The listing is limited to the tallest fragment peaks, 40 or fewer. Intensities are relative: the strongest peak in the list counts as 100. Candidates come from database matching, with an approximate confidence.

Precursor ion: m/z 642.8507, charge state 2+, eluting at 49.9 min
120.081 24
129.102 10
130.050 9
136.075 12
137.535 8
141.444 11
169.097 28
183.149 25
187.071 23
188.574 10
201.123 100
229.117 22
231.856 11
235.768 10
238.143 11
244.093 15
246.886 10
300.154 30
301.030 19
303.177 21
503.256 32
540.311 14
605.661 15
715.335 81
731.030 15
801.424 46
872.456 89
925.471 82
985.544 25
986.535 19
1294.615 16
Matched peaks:
187.071  b2
300.154  b3
303.177  y2
503.256  y4
801.424  y7
872.456  y8
985.544  y9
Best match: GELLAANLEAQR (99%)
Molecular formula: C54H93N17O19
Precursor mass error: +2.7 ppm
Bonds covered: 6 of 11
Taxon: Candidatus Thiodictyon
Measured neutral mass: 1283.687 Da
Order taken from the database: G1-E2, A6-L8, E9-A10, Q11-R12

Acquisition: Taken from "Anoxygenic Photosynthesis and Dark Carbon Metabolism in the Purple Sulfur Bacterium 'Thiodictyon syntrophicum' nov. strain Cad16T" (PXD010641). Sample origin: Candidatus Thiodictyon syntrophicum str. Cad16. Experimental condition: strain: Cad16T; genome: GCA_002813775.1; material: cells from in situ dialysis bag culture; medium: autotrophic Pfennig's medium II; setting: Lake Cadagno chemocline, in situ. The proteins had been digested by trypsin. Spectra from Q Exactive, fragmentation method HCD.